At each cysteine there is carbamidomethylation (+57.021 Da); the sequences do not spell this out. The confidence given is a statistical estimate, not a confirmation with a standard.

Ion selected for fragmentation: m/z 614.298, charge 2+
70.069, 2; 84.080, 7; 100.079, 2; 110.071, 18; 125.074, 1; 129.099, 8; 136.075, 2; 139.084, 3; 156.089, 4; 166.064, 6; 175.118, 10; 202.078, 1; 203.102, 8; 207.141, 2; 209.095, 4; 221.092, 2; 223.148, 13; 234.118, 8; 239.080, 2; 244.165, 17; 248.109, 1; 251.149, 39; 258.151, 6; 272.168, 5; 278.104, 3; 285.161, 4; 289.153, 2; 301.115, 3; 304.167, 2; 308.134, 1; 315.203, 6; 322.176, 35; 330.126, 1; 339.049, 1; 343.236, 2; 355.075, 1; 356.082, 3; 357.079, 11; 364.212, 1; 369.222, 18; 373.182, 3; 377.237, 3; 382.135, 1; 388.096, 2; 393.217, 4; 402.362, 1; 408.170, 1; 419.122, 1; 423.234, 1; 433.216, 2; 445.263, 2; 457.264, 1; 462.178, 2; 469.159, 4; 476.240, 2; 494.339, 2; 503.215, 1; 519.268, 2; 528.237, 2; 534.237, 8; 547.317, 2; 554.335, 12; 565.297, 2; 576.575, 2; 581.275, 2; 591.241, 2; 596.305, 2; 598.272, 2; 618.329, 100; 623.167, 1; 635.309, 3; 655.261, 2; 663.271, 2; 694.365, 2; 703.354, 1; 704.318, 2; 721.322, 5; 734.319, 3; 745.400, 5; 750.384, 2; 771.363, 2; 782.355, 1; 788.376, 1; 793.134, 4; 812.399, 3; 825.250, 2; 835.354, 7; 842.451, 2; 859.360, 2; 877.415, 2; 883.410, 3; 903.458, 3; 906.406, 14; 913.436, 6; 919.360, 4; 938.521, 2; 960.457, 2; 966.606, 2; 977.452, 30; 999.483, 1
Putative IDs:
- LHAATAEPDM(ox)R, confident, 99%
Modified residues: oxidation on M10 | Formula: C50H82N16O18S | Share of listed intensity explained: 26% | Bond coverage: 7 of 10 | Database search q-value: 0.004 | Neutral mass: 1226.581 Da | Order taken from the database: L1-H2, P8-M10
Fragment ions:
175.118	y1
534.237	y4
663.271	y5
734.319	y6
835.354	y7
906.406	y8
977.452	y9
251.149	b2
393.217	b4
694.365	b7
373.182	y3-CH4SO
771.363	y7-CH4SO
913.436	y9-CH4SO
110.071	immonium H

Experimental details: Taxon: Homo sapiens. Recorded for this sample: strain: HEK293; material: cells; genotype: overexpression of FLAG-ANKRD55 isoform 001; extract: total protein extract, FLAG immunoprecipitate; method: nanoLC-MS/MS, LTQ Orbitrap XL, DDA CID. The digesting enzyme was trypsin. Fragmented by CID.